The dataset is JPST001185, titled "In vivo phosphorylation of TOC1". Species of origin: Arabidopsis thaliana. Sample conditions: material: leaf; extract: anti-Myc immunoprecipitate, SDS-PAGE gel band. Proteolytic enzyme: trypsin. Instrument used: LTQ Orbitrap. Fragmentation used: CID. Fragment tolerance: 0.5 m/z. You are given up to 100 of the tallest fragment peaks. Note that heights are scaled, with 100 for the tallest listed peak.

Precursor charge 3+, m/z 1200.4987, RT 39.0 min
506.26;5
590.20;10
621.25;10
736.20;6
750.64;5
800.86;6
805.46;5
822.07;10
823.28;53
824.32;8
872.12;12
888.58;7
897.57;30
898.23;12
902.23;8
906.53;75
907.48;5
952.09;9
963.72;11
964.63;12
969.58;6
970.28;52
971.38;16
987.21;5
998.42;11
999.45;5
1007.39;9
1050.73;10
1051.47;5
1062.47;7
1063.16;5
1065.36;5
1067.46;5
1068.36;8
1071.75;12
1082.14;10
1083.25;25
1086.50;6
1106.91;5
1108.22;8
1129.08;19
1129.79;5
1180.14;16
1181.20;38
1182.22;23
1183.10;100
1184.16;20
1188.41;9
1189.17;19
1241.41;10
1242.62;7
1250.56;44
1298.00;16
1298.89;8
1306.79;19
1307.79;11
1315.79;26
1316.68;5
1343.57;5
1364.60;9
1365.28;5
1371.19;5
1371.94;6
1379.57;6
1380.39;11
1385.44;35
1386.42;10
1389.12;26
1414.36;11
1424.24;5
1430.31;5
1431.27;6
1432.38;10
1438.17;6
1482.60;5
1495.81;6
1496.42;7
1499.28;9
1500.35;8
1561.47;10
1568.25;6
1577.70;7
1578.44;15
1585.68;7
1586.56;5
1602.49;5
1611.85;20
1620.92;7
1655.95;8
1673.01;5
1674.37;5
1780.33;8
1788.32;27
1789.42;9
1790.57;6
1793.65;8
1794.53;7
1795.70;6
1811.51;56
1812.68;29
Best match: N(+0.98)MLSYDFDLVGSDQSDPNTNSTNLFSDDTDDR (high, 85%)
Modified residues: deamidation on N1
Molecular formula: C148H219N39O64S
Backbone bonds with an ion: 20 of 31
Measured neutral mass: 3598.474 Da
Fragment ions:
m/z 506.26: y4
m/z 621.25: y5
m/z 736.20: y6
m/z 800.86: y14 2+
m/z 823.28: y7
m/z 824.32: y7 iso1
m/z 872.12: b7
m/z 906.53: y16 2+
m/z 963.72: y17 2+
m/z 970.28: y8
m/z 971.38: y8 iso1
m/z 987.21: b8
m/z 998.42: y18-H2O 2+
m/z 1007.39: y18 2+
m/z 1050.73: b19 2+
m/z 1065.36: y9-H2O
m/z 1071.75: y19 2+
m/z 1083.25: y9
m/z 1108.22: b20 2+
m/z 1129.08: y20 2+
m/z 1241.41: y23-H2O 2+
m/z 1250.56: y23 2+
m/z 1306.79: y24 2+ or b24-H2O 2+
m/z 1315.79: b24 2+
m/z 1343.57: b12
m/z 1364.60: y25 2+
m/z 1385.44: y12
m/z 1386.42: y12 iso1
m/z 1389.12: b25 2+
m/z 1432.38: b26 2+
m/z 1438.17: y26 2+
m/z 1495.81: y27 2+
m/z 1499.28: y13
m/z 1500.35: y13 iso1
m/z 1655.95: b30 2+
m/z 1793.65: y16-H2O
m/z 1794.53: y16-H2O iso1
m/z 1811.51: y16
m/z 1812.68: y16 iso1